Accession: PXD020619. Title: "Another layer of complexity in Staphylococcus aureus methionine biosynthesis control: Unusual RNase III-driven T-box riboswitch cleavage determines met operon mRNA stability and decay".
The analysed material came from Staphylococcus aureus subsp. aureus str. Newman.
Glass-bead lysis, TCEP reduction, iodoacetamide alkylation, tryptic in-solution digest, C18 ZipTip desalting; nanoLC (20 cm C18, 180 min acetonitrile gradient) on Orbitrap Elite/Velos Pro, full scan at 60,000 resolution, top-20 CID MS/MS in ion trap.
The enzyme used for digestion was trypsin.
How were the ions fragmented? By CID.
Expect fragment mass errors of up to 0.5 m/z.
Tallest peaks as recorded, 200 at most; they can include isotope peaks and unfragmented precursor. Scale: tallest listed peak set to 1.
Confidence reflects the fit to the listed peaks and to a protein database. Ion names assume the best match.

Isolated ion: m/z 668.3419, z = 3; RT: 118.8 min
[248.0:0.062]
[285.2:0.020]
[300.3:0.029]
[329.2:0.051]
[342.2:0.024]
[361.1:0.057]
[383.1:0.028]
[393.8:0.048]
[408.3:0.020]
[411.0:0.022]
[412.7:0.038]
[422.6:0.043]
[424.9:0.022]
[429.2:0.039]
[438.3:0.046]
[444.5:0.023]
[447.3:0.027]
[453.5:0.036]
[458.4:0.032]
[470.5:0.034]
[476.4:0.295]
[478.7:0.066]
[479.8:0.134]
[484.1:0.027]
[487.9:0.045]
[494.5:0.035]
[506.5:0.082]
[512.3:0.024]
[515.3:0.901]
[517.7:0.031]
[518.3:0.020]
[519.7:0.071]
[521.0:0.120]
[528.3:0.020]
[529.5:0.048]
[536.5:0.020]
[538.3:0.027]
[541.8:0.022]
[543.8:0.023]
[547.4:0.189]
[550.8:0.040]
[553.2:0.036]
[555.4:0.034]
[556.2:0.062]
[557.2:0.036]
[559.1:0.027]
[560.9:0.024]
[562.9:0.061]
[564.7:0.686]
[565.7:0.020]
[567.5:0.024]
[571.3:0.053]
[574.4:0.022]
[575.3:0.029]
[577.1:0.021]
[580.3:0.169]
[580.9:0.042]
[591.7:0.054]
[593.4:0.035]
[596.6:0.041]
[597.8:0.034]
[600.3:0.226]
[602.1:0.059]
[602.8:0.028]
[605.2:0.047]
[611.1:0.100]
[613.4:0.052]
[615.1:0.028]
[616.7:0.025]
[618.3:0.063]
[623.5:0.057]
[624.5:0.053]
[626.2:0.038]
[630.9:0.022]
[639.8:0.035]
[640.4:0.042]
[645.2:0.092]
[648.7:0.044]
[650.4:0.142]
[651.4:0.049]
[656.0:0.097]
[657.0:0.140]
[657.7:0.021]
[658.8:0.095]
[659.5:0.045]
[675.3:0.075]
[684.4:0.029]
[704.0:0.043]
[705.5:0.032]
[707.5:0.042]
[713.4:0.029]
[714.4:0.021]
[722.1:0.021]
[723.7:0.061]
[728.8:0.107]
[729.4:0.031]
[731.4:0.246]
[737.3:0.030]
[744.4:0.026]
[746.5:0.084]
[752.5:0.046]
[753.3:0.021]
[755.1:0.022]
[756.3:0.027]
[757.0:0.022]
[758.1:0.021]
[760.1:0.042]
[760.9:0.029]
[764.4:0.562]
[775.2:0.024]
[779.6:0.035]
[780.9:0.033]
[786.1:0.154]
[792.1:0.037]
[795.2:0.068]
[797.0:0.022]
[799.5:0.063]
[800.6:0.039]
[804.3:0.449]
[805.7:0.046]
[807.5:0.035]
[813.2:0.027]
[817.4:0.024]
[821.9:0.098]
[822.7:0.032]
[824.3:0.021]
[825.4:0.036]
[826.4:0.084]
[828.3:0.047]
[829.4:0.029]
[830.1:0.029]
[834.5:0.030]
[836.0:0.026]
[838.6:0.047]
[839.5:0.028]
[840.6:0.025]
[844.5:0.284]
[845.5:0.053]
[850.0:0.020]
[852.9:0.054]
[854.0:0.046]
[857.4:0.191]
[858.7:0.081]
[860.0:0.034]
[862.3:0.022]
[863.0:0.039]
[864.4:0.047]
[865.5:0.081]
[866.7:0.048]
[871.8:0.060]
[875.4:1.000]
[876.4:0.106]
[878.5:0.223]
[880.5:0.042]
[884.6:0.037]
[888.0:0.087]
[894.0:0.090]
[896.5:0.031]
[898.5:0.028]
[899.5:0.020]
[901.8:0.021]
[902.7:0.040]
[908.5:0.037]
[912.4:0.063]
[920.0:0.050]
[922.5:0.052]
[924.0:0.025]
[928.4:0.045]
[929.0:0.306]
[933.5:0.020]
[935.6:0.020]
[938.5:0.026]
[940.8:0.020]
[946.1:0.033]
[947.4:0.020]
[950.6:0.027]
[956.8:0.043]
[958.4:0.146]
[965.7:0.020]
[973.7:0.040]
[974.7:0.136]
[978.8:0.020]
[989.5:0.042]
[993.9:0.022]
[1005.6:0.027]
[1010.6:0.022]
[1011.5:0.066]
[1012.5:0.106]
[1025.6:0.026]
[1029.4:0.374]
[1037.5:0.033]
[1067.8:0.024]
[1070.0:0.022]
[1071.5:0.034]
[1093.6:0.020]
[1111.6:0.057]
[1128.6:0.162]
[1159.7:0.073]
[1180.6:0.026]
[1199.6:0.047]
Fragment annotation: 476.4 -> y4, 547.4 -> y5, 804.3 -> y7, 875.4 -> y8, 974.7 -> y9, 1159.7 -> y11, 580.3 -> y11 2+, 611.1 -> y17 3+, 844.5 -> b7, 958.4 -> b8, 479.8 -> b8 2+, 1029.4 -> b9, 515.3 -> b9 2+, 1128.6 -> b10, 564.7 -> b10 2+, 1199.6 -> b11, 600.3 -> b11 2+, 728.8 -> b13 2+, 764.4 -> b14 2+, 821.9 -> b15 2+, 878.5 -> b16 2+, 929.0 -> b17 2+, 857.4 -> y8-H2O, 826.4 -> b7-H2O, 506.5 -> b9-H2O 2+, 656.0 -> b12-H2O 2+, 845.5 -> b7 isotope, 876.4 -> y8 isotope
ID: [+42.0106]-MNKTDLVNAVAEQADLTK
Est. probability: 0.95
Lower-ranked matches: MNK[+42.0106]TDLVNAVAEQADLTK, 0.05
Same sequence; the site is what is uncertain.
Molecular formula: C84H143N23O31S
Calculated mass: 2002.0041 Da
Mass error: -0.1 ppm
Matched intensity: 50%
Protein: HU family DNA-binding protein (D7S40_03100, A0A641ABM2)
Residues: 1-18
Observed mass: 2002.004 Da